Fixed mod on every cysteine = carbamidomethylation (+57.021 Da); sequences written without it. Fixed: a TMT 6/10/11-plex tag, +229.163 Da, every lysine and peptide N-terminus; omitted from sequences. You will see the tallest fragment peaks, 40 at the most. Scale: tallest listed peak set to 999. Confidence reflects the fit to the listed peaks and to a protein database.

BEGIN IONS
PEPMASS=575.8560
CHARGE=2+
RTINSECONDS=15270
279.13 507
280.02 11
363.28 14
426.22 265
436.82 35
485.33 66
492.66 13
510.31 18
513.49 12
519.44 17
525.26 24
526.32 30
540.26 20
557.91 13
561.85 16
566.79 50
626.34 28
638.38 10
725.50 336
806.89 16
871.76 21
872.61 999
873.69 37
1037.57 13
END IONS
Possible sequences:
* LGLLVFPY, 99%
Monoisotopic mass: 1149.7001 Da; Precursor mass error: -2.3 ppm; Bond coverage: 3 of 7; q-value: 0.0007; Specificity: one end was not made by the enzyme
Identified fragments:
y2	279.13
y3	426.22
a3	485.33
y4	525.26
precursor-H2O++	566.79
b4	626.34
b5	725.50
b6	872.61
b6 M+1	873.69

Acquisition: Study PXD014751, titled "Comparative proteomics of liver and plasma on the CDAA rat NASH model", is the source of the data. Source species: Rattus norvegicus. Sample details: strain: Han Wistar (RjHan:WI); time: 12 weeks on diet; diet: CDAA and CSAA animals mixed in one TMT plex. The proteins had been digested by trypsin. Measured on Orbitrap Fusion Lumos (CID). Expect fragment mass errors of up to 0.5 m/z.